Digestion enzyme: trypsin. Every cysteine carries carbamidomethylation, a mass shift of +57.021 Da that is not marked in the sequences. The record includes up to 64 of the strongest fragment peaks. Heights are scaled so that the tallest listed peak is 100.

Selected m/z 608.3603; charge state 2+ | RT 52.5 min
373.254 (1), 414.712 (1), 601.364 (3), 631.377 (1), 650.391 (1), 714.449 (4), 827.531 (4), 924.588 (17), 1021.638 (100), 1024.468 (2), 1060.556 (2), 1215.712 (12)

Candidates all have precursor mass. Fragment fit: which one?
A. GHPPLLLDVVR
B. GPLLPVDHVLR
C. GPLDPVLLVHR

A
b and y ions matched in the spectrum: 6 for A, 0 for B and 0 for C.

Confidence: 0.99
Ions assigned: 373.254: y3, 601.364: y5, 714.449: y6, 827.531: y7, 924.588: y8, 1021.638: y9, 1215.712: precursor